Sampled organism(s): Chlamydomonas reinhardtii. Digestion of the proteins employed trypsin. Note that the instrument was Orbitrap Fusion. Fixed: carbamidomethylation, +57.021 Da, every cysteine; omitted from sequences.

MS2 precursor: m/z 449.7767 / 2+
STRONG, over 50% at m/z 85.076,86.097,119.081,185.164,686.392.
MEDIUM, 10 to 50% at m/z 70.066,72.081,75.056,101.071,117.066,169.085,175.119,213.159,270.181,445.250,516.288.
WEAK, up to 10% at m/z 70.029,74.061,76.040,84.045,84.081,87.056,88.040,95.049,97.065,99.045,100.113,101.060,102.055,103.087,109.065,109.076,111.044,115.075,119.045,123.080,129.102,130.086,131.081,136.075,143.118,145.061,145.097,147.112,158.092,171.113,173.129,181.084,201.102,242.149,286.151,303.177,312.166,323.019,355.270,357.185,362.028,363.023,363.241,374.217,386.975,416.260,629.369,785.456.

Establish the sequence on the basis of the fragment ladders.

In neutral form, the 2+ precursor at m/z 449.7767 has a mass of 897.539 Da.

The y series goes from the C-terminus, and its starting value is water plus a proton (19.018):
y1 175.119: +156.101 = R
y(n) 303.177: +128.058 = a gap that could be Q, or A + G
y(n) 374.217: +71.040 = A
y(n) 445.250: +71.033 = A
y(n) 516.288: +71.038 = A
y(n) 629.369: +113.081 = L/I
y(n) 686.392: +57.023 = G
y(n) 785.456: +99.064 = V
Intact peptide (MH+) less the final y ion: 113.09 = L/I

The b ladder begins at 1.007 (a proton) and is read from the N-terminus:
b2 213.159: +212.152 = a gap that could be L/I + V
b3 270.181: +57.022 = G

What the steps support is LVGLAAA{128.058}R; they leave the rest open. I and L are not distinguished.

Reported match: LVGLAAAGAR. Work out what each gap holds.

128.058: GA, 128.059 by calculation
The whole peptide comes to 897.540 Da, against 897.539 measured.

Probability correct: 99%
Fragment assignments: 686.392 (y8); 185.164 (a2); 86.097 (Imm-L/I); 72.081 (Imm-V); 516.288 (y6); 213.159 (b2); 445.250 (y5); 270.181 (b3); 175.119 (y1); 629.369 (y7); 143.118 (int GL-CO); 171.113 (int GL); 785.456 (y9); 374.217 (y4); 242.149 (int GLA); 158.092 (y1-NH3); 303.177 (y3); 357.185 (y4-NH3); 286.151 (y3-NH3)